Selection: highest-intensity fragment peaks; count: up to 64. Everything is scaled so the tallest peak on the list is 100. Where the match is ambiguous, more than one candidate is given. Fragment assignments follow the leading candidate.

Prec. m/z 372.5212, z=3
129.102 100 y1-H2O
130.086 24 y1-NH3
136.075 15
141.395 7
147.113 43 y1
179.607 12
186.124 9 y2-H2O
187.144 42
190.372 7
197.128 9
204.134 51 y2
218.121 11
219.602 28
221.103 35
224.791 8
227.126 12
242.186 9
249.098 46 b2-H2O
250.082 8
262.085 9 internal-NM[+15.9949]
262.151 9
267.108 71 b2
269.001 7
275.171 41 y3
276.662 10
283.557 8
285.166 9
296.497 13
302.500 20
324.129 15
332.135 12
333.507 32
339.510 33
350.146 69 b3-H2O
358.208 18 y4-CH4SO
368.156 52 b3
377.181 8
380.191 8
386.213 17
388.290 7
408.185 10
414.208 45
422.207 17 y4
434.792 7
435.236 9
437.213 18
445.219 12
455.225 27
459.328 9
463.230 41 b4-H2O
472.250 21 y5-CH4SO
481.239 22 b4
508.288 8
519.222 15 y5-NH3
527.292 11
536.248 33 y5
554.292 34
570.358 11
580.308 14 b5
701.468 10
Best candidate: EHTLVNM[+15.9949]AGK, firm, 99%
Mods: oxidation on M7; Molecular formula: C46H78N14O16S; Calculated monoisotopic mass: 1114.5441 Da; Matched intensity: 53%; Precursor neutral mass: 1114.542 Da; Order not shown by the fragments: E1-H2

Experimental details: Sample: Marchantia polymorpha. The digestion used trypsin. Fragment spectra were generated by HCD and measured on Orbitrap Exploris 480.